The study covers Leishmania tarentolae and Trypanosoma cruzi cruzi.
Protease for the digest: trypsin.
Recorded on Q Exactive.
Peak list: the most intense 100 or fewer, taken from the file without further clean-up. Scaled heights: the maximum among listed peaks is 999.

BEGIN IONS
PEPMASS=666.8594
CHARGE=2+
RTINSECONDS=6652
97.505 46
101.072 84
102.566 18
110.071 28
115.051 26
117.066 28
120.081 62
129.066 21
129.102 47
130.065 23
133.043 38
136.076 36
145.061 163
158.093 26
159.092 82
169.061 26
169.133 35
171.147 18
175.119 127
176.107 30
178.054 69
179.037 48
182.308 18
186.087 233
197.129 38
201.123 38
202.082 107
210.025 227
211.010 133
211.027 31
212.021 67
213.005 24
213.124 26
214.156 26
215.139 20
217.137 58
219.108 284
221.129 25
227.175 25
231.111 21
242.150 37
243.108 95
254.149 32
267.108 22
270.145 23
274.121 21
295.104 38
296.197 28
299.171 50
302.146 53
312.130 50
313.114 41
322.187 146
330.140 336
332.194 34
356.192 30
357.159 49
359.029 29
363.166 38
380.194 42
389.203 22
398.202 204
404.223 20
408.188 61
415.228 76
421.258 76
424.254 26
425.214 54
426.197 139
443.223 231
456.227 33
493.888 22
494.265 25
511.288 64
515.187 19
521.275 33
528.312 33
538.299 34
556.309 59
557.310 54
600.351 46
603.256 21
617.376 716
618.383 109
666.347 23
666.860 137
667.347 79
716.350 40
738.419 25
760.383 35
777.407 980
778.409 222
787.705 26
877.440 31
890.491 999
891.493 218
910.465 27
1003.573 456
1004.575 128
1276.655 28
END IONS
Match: SGGQLLC[Carbamidomethyl]PVVFR, probability 0.99
Mods: carbamidomethylation on C7
Formula: C59H97N17O16S
Share of listed intensity explained: 73%
Residues the ladder does not order: S1-G2, P8-V9
Interpreted peaks:
890.491 y7
777.407 y6
617.376 y5
1003.573 y8
330.140 b4
186.087 internal GQ
443.223 b5
778.409 y6 M+1
891.493 y7 M+1
145.061 b2
322.187 y2
426.197 b5-NH3
666.860 precursor²⁺
1004.575 y8 M+1
175.119 y1
618.383 y5 M+1
202.082 b3
243.108 internal GGQ
101.072 imm Q
415.228 a5
421.258 y3
120.081 imm F
556.309 b6
425.214 b5-H2O
302.146 a4
312.130 b4-H2O
299.171 internal GQL
357.159 internal C[Carbamidomethyl]PV
600.351 y5-NH3
313.114 b4-NH3
197.129 internal PV
133.043 imm C(cam)
242.150 internal QL
760.383 y6-NH3
169.133 internal PV-CO
538.299 b6-H2O
528.312 a6
456.227 internal C[Carbamidomethyl]PVV
356.192 internal GGQL
117.066 a2
296.197 internal PVV
115.051 internal GG
158.093 y1-NH3
214.156 internal QL-CO
227.175 internal LL
389.203 y6²⁺
274.121 internal LC[Carbamidomethyl]